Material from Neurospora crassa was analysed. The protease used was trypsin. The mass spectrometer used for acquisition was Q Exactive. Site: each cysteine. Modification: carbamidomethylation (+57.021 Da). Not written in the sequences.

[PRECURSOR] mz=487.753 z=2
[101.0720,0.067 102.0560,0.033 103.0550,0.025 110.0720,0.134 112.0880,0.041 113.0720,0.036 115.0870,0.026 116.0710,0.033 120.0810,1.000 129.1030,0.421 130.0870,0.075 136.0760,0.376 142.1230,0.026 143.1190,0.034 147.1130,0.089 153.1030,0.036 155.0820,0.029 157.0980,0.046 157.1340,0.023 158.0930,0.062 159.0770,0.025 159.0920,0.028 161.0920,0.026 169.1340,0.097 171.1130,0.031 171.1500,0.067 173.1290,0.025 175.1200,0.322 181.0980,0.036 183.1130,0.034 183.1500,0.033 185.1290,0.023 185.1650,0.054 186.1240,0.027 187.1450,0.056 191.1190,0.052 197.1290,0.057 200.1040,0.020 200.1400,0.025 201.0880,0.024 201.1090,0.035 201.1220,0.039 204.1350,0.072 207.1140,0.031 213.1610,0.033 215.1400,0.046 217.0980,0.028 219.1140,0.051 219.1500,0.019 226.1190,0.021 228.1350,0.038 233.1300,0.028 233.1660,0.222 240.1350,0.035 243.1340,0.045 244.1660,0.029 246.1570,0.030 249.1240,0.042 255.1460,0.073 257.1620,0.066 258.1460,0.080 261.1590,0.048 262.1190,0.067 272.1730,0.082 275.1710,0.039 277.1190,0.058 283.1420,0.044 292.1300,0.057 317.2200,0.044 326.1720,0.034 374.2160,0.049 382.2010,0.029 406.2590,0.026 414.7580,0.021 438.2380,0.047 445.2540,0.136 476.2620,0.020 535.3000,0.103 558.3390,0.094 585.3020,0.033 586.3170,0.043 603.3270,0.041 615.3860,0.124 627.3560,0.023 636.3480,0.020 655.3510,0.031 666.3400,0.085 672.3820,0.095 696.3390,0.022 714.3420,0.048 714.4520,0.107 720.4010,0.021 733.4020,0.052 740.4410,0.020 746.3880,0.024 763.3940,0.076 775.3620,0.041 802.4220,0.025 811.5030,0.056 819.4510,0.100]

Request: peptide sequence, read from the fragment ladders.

Converting the precursor at m/z 487.753 (2+) to neutral mass gives 973.491 Da.

Stepping through the y ions from the C-terminus, beginning from water plus a proton (19.018):
y1 147.1130: +128.0952 = K
y2 275.1710: +128.0580 = Q
y3 438.2380: +163.0670 = Y
y4 585.3020: +147.0640 = F
y5 714.3420: +129.0400 = E
MH+ minus the last y ion: 260.16 = maybe F + L/I; order not shown

Together the steps give [260.16]EFYQK, with each open stretch written as its mass.

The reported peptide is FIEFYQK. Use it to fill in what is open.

The gap of 260.16 is FI, calculated 260.152.
The whole peptide comes to 973.491 Da, against 973.491 measured.

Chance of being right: 98%
Fragment matches:
ion	m/z
immonium Q	101.0720
immonium E	102.0560
immonium F	120.0810
y1-H2O	129.1030
y1-NH3	130.0870
immonium Y	136.0760
y1	147.1130
a2	233.1660
y2-H2O	257.1620
y2-NH3	258.1460
b2	261.1590
y2	275.1710
y3	438.2380
y4	585.3020
y5-H2O	696.3390
y5	714.3420